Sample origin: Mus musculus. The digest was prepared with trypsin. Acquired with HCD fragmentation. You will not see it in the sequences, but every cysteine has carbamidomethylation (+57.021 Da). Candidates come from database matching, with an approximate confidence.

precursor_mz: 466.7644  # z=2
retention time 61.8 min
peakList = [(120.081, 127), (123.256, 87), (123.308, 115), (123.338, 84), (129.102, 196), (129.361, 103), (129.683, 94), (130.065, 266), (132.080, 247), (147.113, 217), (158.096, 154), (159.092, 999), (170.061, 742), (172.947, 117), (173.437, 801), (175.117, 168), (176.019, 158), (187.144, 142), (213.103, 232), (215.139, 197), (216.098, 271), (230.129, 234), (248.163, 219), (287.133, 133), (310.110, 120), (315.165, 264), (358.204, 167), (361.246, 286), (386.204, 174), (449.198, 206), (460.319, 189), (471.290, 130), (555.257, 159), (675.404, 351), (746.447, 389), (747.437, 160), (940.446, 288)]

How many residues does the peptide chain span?
Number of residues: 8.

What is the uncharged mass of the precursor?
931.514 Da, obtained as 2 × (m/z − 1.00728).

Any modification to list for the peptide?
No modifications to list.

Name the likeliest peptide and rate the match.
1. WASQVLTK | 99%

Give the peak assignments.
- 129.102: y1-18
- 147.113: y1
- 159.092: immonium W
- 230.129: a2
- 248.163: y2
- 315.165: internal SQV
- 361.246: y3
- 386.204: internal ASQV
- 460.319: y4
- 555.257: b5-17
- 675.404: y6
- 746.447: y7

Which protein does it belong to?
Cilia- and flagella-associated protein 45 (Cfap45, Q9D9U9), residues 114 to 121.

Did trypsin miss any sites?
No missed sites.

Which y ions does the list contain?
y1, y2, y3, y4, y6 and y7.

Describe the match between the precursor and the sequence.
Error in ppm: +1.6 (calculated m/z 466.7636).